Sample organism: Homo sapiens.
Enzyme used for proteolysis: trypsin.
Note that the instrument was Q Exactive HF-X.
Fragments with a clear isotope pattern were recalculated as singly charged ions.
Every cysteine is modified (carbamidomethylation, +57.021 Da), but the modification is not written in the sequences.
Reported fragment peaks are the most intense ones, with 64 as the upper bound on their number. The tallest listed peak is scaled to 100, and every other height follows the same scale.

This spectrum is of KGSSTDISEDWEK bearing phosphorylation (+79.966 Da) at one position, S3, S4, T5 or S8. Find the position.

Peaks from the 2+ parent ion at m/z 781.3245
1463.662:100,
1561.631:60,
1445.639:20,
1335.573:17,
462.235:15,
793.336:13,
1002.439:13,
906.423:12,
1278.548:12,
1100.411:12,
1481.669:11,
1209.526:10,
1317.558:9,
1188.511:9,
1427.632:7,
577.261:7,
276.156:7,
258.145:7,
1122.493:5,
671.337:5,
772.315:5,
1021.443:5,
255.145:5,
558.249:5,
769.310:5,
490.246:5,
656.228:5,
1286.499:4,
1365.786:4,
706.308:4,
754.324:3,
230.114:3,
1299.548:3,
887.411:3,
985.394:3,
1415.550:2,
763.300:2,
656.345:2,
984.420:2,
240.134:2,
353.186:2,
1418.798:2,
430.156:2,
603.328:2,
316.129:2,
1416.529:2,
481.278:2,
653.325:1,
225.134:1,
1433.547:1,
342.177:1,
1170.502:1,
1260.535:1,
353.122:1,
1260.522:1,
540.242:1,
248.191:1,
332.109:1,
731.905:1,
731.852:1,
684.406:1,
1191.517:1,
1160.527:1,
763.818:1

Modification site S3, peptide KGS[+79.9663]STDISEDWEK. Supporting ion data: b3 at 353.122 and y10 at 1209.526. Fit: S3, not S4. Evidence: b3 at 353.122, y9 at 1122.493 and y10 at 1209.526. Fits S3. Does not fit T5. y6 at 793.336, y7 at 906.423 and y10 at 1209.526 can be matched with the modification on S3, but not with it on S8.

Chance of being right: 98%
Peak identities:
- 255.145: b3-H3PO4
- 258.145: y2-H2O
- 276.156: y2
- 316.129: internal WE
- 332.109: internal SED
- 342.177: b4-H3PO4
- 353.122: b3
- 462.235: y3
- 558.249: b6-H3PO4
- 577.261: y4
- 656.228: b6
- 671.337: b7-H3PO4
- 706.308: y5
- 769.310: b7
- 772.315: precursor-H2O++
- 793.336: y6
- 887.411: b9-H3PO4
- 906.423: y7
- 985.394: b9
- 1002.439: b10-H3PO4
- 1021.443: y8
- 1100.411: b10
- 1122.493: y9
- 1188.511: b11-H3PO4
- 1191.517: y10-H2O
- 1209.526: y10
- 1278.548: y11-H3PO4
- 1286.499: b11
- 1317.558: b12-H3PO4
- 1335.573: y12-H3PO4
- 1415.550: b12
- 1416.529: y12-NH3
- 1433.547: y12